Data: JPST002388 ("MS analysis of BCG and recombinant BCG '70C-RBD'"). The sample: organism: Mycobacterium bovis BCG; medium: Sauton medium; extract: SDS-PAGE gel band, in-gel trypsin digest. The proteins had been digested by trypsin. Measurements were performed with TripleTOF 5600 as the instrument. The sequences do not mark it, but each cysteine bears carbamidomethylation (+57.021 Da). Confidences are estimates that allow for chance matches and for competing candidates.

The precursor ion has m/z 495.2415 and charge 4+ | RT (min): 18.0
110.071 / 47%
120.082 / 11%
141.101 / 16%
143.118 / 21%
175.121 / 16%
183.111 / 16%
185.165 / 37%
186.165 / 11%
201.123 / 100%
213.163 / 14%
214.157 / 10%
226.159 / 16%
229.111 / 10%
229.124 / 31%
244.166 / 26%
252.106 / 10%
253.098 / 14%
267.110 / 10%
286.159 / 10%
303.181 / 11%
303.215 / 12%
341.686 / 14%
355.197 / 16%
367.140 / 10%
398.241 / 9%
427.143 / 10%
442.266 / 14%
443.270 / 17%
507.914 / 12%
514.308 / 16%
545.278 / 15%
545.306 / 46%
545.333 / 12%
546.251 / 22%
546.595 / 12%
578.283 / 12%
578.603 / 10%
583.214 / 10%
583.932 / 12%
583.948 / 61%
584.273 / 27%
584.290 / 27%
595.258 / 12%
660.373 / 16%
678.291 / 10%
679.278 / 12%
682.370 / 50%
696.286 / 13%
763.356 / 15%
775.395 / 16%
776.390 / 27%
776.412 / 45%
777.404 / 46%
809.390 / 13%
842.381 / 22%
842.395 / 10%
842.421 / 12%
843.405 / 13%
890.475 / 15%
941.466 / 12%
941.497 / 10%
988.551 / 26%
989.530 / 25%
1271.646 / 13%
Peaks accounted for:
175.121 y(1) +R
303.181 y(2) +Q
545.306 y(4) +EI
682.370 y(5) +H
341.686 y(5)(2+)
842.395 y(6) +C
941.466 y(7) +V
507.914 y(12)(3+)
546.251 y(13)(3+) +D
583.948 y(14)(3+) +L
201.123 a(2)
367.140 int. DNH
427.143 int. CHE
110.071 Imm-H
Best hit: DLLDNHDTIVCHEIQR [near certain, 99%]
PTMs: only the fixed ones
Formula: C82H132N26O29S
Precursor mass error: -0.3 ppm
Intensity explained: 33%
Bond coverage: 9 of 15
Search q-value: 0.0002
Measured neutral mass: 1976.937 Da
Residues the ladder does not order: D1-L2, N5-I9, E13-I14